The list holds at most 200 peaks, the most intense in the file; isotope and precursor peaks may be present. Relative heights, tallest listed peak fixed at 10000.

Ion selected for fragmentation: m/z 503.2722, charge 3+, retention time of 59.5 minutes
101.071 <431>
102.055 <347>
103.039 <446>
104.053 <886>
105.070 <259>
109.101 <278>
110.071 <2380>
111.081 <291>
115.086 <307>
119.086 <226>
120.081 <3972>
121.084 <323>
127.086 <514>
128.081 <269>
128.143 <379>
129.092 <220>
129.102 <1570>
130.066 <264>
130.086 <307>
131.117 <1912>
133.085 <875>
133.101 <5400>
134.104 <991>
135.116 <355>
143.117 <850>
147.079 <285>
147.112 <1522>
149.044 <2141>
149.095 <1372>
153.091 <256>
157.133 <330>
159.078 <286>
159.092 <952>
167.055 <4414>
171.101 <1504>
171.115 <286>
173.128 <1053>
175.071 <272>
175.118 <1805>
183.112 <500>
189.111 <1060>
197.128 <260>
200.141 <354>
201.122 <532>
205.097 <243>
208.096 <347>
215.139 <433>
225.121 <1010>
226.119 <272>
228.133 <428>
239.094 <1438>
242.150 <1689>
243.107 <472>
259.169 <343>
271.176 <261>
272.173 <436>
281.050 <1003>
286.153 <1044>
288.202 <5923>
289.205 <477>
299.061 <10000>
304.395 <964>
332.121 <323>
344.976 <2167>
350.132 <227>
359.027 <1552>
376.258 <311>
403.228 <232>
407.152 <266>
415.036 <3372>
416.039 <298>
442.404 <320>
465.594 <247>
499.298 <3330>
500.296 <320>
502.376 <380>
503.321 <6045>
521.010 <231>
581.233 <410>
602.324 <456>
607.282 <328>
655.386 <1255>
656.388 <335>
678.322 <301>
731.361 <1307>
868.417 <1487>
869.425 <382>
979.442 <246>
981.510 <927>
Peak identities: 101.071 (immonium Q); 102.055 (immonium E); 110.071 (immonium H); 159.092 (immonium W); 175.118 (y1); 225.121 (b2-NH3); 242.150 (b2); 271.176 (y2-NH3); 288.202 (y2); 289.205 (y2 M+1); 403.228 (y3); 602.324 (y5); 731.361 (y6); 868.417 (y7); 869.425 (y7 M+1); 981.510 (y8)
Interpretation: IQVWLHEQADLR
Posterior probability: 99%
Calculated monoisotopic mass: 1506.7943 Da
Matched intensity: 21%
Backbone bonds with an ion: 8 of 11
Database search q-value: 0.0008
Observed mass: 1506.795 Da
Stretches of unproven order: I1-Q2, V3-W4, Q8-A9

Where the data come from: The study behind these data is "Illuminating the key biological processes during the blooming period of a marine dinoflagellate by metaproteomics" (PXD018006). Sample source (organism): Prorocentrum donghaiense. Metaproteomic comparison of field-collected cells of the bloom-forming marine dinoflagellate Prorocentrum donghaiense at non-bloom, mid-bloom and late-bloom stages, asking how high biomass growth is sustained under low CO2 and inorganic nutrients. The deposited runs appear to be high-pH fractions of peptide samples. Sample details: material: cells (field phytoplankton); setting: coastal sea, dinoflagellate bloom area; extract: tryptic peptides, high-pH reversed-phase fraction. Protease: trypsin. Spectra from Q Exactive HF, fragmentation method HCD.